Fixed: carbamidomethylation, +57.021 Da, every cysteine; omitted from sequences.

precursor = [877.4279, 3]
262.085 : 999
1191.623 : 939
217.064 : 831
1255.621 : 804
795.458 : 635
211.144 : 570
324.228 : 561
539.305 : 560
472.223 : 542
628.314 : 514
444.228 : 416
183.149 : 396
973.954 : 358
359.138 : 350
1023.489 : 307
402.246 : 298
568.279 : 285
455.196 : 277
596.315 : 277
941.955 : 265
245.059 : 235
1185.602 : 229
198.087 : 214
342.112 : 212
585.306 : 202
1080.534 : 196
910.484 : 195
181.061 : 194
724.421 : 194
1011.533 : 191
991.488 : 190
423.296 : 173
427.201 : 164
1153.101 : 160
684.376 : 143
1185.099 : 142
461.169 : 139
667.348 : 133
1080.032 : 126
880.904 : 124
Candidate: M(ox)NPLLVSVEDNFPM(ox)TDAGKHNIR (confident)
Modified residues: oxidation on M1 and oxidation on M14; Molecular formula: C112H180N32O37S2; Monoisotopic mass: 2629.2629 Da; Observed mass: 2629.262 Da
Peak annotations: 183.15 [int(PL-28)] | 198.09 [b2-64] | 211.14 [int(PL)] | 245.06 [b2-17] | 262.09 [b2] | 324.23 [int(PLL)] | 342.11 [b3-17] | 359.14 [b3] | 402.25 [y3] | 423.30 [int(PLLV)] | 444.23 [a4] | 455.20 [b4-17] | 461.17 [int(PM(ox)TD)] | 472.22 [b4] | 539.31 [y4] | 568.28 [b5-17] | 585.31 [b5] | 596.32 [y11-64(2+)] | 628.31 [y11(2+)] | 667.35 [b6-17] | 684.38 [b6] | 724.42 [y6] | 795.46 [y7] | 880.90 [y15(2+)] | 910.48 [y8] | 941.96 [y17-64(2+)] | 973.95 [y17(2+)] | 991.49 [y18-64(2+)] | 1011.53 [y9] | 1023.49 [y18(2+)] | 1080.03 [y19(2+)] | 1080.53 [y19(2+) 13C] | 1153.10 [y21-64(2+)] | 1185.10 [y21(2+)] | 1185.60 [y21(2+) 13C] | 1191.62 [y11-64] | 1255.62 [y11]

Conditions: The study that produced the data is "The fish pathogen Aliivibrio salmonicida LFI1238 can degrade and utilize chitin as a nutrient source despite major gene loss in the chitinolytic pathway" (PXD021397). The sample material stems from Aliivibrio salmonicida LFI1238. Sample conditions: strain: LFI1238; medium: minimal medium with 1% beta-chitin as sole carbon source; time: mid-exponential phase. The enzyme used for digestion was trypsin. Run on Q Exactive, fragmented with HCD.